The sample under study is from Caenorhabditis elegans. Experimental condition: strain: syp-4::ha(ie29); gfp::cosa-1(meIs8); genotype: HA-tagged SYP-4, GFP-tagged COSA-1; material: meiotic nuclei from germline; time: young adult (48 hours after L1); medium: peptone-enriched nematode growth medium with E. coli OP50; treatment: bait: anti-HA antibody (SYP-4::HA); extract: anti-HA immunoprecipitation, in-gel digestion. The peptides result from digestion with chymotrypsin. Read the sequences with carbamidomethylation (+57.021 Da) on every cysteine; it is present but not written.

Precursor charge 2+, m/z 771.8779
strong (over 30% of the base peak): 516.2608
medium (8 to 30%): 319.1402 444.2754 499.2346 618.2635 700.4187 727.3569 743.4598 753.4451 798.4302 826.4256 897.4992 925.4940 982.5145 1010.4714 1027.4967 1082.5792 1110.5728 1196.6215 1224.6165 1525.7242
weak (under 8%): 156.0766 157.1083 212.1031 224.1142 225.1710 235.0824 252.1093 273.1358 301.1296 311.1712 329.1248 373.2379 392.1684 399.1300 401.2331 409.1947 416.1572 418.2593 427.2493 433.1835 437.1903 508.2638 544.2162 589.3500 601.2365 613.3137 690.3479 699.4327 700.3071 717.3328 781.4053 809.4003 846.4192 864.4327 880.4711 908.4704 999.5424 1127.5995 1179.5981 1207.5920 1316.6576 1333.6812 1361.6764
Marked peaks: internal PN = 212.1031 | internal NH-CO = 224.1142 | internal NH = 252.1093 | y2-H2O = 301.1296 | internal PNV = 311.1712 | y2 = 319.1402 | a3 = 373.2379 | b3 = 401.2331 | y3-NH3 = 416.1572 | y3 = 433.1835 | internal GQNH = 437.1903 | b4-NH3 = 499.2346 | b4 = 516.2608 | y4-NH3 = 544.2162 | y5-NH3 = 601.2365 | b5 = 613.3137 | y5 = 618.2635 | y6-NH3 = 700.3071 | y6 = 717.3328 | b6 = 727.3569 | a7 = 798.4302 | b7-NH3 = 809.4003 | b7 = 826.4256 | a8 = 897.4992 | b8-NH3 = 908.4704 | b8 = 925.4940 | b9 = 982.5145 | y9-NH3 = 1010.4714 | y9 = 1027.4967 | a10 = 1082.5792 | b10 = 1110.5728 | a11 = 1196.6215 | b11-NH3 = 1207.5920 | b11 = 1224.6165 | a12 = 1333.6812 | b12 = 1361.6764
Rank 1: RIMDPNVVGQNHY
Assignment confidence: 0.99
Close rivals: none
Formula: C66H103N21O20S
Monoisotopic mass: 1541.7409 Da
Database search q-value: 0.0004
Protein match: ATP synthase subunit beta, mitochondrial (atp-2, P46561)
Location: 415-427
Species: Caenorhabditis elegans
Order taken from the database: R1-M3